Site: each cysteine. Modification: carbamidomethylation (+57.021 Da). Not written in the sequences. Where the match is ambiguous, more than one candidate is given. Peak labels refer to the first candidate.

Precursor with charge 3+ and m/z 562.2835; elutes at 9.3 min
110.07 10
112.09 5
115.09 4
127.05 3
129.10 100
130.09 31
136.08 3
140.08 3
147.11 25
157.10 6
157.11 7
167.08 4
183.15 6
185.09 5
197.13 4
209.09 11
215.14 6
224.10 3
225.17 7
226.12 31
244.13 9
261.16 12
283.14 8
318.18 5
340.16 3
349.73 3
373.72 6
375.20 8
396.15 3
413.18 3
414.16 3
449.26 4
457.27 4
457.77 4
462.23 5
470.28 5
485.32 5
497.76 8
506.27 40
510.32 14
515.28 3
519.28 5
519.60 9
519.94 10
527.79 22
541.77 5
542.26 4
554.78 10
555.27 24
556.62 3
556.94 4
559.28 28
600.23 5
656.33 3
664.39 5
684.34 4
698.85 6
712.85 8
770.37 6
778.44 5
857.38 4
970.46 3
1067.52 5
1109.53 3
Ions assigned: 147.11 [y1 +K], 261.16 [y2 +N], 318.18 [y3 +G], 375.20 [y4 +G], 462.23 [y5 +S], 559.28 [y6 +P], 506.27 [b9 2+], 684.34 [b13 2+], 712.85 [b14 2+ +G], 129.10 [y1-H2O], 130.09 [y1-NH3], 244.13 [y2-NH3], 542.26 [y6-NH3], 510.32 [b4-NH3], 664.39 [b6-NH3], 778.44 [b7-NH3], 497.76 [b9-NH3 2+], 1109.53 [b10-NH3], 554.78 [b10-H2O 2+], 555.27 [b10-NH3 2+], 157.10 [int PS-CO], 167.08 [int PS-H2O], 185.09 [int PS], 197.13 [int IT-H2O], 215.14 [int IT], 413.18 [int PSGGN], 600.23 [int PGNTDD], 112.09 [R-NH3 immonium]
Proposed sequence: RITRPGNTDDPSGGNK (fairly high)
Elemental formula: C67H113N25O26
Calculated monoisotopic mass: 1683.8289 Da
Error: -0.1 ppm
Explained intensity: 63%
Bonds covered: 7 of 15
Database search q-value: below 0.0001
Protein's organism: Mus musculus

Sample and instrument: The sample derives from Mus musculus. Sample conditions: fraction: SAX fraction pH 11. Enzyme: trypsin. Ion dissociation was performed by HCD.